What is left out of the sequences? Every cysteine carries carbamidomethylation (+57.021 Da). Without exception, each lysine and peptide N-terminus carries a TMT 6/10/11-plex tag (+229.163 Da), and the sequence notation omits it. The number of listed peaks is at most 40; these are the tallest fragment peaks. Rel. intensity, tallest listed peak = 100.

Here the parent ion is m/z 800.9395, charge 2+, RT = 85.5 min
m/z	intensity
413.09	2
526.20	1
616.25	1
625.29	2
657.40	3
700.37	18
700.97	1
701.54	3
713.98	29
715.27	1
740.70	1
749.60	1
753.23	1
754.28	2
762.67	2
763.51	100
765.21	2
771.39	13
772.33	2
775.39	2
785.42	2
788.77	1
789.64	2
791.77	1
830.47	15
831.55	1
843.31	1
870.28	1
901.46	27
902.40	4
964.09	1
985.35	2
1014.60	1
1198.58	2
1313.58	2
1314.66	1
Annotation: 901.46 b7; 700.37 y7; 830.47 b6; 771.39 y8; 902.40 b7 isotope; 1313.58 b11; 772.33 y8 isotope; 1198.58 b10; 1314.66 b11 isotope; 831.55 b6 isotope
Sequences that fit:
  EGEATLAPSLDLVG | 90%
Modified residues: only the fixed ones
Formula: C67[13C]4H118N15[15N]O25
Error: +5.4 ppm
Intensity explained: 34%
Backbone bonds with an ion: 4 of 13
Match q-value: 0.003
Source protein: Alkyl hydroperoxide reductase C (ahpC, P0AE10)
Position in protein: 172-185
Organism: Escherichia coli

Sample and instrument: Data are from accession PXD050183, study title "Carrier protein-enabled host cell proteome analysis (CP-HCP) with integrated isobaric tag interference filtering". The biological material was derived from Escherichia coli. Recorded for this sample: strain: DH5-alpha; material: cell lysate digest; medium: LB broth. Proteolysis was carried out with trypsin. Mass spectrometer: Orbitrap Fusion. Fragmentation method: CID. Fragment m/z values are accurate only to about 0.5.